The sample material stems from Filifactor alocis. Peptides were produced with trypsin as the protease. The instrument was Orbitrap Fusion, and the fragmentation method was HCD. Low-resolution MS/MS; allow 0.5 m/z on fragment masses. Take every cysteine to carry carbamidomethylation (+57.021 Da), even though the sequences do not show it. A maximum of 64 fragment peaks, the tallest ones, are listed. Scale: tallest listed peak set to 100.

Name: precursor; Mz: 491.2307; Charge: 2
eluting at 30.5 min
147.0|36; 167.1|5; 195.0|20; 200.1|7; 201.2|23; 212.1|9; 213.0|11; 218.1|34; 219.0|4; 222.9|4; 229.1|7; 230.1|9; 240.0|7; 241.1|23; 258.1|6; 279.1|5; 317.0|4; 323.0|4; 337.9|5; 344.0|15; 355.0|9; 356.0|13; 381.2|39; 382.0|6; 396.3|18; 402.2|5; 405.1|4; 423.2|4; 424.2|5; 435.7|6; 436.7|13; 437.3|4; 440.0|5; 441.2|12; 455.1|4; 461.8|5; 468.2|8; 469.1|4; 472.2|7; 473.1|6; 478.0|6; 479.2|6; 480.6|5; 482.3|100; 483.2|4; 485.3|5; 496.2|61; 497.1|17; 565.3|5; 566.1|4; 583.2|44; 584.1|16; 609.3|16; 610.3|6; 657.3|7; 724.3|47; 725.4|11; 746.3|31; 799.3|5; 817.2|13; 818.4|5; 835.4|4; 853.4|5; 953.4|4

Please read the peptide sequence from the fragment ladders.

Given a precursor m/z of 491.2307 and a charge of 2+, the neutral mass equals 980.447 Da.

From a start of water plus a proton (19.018), the y ions read from the C-terminal end:
y1 147.0: +128.0 = K/Q
y2 218.1: +71.1 = A
y3 381.2: +163.1 = Y
y4 496.2: +115.0 = D
y5 609.3: +113.1 = L/I
y6 724.3: +115.0 = D
y7 853.4: +129.1 = E
Last y -> MH+ (whole peptide): 128.1 = K/Q

Assigned peptide QEDIDYAK, theoretical mass 980.445 Da. The masses do not tell L from I or K from Q, so that choice is not read from the ladders.

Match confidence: 99%
Peak identities: {"precursor-H2O(2+)": 482.3, "y(4)": 496.2, "y(6)": 724.3, "b(5)-H2O": 583.2, "y(3)": 381.2, "y(1)": 147.0, "y(2)": 218.1, "b(6)-H2O": 746.3, "b(2)-NH3": 241.1, "y(4) isotope": 497.1, "y(5)": 609.3, "b(5)-H2O isotope": 584.1, "b(7)-H2O": 817.2, "b(3)-NH3": 356.0, "y(6) isotope": 725.4, "b(3)-H2O": 355.0, "a(2)": 230.1, "b(4)-H2O": 468.2, "y(2)-H2O": 200.1, "b(2)-H2O": 240.0, "y(3) isotope": 382.0, "y(4)-NH3": 479.2, "b(2)": 258.1, "y(5) isotope": 610.3, "y(7)": 853.4}